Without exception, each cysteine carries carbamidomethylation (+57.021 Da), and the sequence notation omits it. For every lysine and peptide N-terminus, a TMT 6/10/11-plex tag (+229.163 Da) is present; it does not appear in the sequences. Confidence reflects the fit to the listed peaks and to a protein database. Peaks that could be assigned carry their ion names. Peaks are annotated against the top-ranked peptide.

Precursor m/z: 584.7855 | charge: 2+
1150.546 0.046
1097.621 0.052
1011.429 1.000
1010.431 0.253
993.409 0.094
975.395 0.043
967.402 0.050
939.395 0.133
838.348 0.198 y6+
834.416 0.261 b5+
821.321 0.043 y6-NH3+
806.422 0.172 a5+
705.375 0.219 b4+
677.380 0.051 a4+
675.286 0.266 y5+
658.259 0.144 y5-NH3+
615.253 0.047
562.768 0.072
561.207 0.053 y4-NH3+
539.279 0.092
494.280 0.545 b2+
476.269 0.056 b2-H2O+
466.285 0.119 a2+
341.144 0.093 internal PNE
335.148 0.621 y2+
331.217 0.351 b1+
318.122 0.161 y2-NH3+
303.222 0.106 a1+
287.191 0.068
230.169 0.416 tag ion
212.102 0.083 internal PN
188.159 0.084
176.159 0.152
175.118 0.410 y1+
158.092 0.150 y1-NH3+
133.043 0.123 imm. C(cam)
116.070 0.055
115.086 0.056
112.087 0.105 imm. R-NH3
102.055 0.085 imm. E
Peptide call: TYPNECR [almost certain]
Elemental formula: C46[13C]4H78N13[15N]O16S; Calculated monoisotopic mass: 1167.5545 Da; Mass error: +1.6 ppm; Matched intensity: 68%; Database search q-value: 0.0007; Order not fixed by the main ion series: P3-N4

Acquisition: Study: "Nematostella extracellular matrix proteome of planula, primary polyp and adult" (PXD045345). Sample origin: Nematostella vectensis. Sample conditions: material: decellularized mesoglea (extracellular matrix). The digest was prepared with trypsin. Measurements were performed with Q Exactive as the instrument.